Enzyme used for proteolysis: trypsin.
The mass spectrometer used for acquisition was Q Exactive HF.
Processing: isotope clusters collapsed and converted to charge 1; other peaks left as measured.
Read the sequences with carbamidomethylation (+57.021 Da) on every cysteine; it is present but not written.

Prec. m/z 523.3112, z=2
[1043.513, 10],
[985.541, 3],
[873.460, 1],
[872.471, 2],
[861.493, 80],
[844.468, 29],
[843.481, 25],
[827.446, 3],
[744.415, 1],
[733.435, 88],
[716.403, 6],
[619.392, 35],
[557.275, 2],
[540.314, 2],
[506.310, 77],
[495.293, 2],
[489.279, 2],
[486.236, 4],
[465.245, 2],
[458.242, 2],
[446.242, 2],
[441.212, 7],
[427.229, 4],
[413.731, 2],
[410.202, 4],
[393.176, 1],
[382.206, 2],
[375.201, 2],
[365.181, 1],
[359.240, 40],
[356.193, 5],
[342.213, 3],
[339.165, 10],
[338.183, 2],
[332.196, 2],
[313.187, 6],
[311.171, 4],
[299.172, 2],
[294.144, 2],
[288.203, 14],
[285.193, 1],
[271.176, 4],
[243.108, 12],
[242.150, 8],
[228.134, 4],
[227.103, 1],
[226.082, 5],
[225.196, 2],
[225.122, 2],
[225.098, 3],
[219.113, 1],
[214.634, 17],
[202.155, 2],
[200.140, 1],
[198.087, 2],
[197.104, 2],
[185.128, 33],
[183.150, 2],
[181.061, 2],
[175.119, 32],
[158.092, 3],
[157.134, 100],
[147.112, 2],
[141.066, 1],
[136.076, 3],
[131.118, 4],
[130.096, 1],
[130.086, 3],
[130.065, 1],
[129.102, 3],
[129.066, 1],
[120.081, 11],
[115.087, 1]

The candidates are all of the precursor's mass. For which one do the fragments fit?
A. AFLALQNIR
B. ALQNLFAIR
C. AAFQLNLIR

It's B: ALQNLFAIR. Compare the matched b and y ions: 4 for A, 11 for B and 2 for C.

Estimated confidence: secure, 99%
Ion assignments:
immonium F	120.081
a(2)	157.134
y(1)-NH3	158.092
y(1)	175.119
b(2)	185.128
internal-NL-CO	200.140
internal-FA	219.113
internal-NL	228.134
internal-LQ	242.150
internal-QN	243.108
y(2)-NH3	271.176
a(3)	285.193
y(2)	288.203
b(3)	313.187
internal-LFA	332.196
y(3)-NH3	342.213
internal-LQN	356.193
y(3)	359.240
internal-NLF	375.201
b(4)-NH3	410.202
b(4)	427.229
internal-NLFA	446.242
y(4)-NH3	489.279
y(4)	506.310
b(5)	540.314
y(5)	619.392
y(6)-NH3	716.403
y(6)	733.435
y(7)-NH3	844.468
y(7)	861.493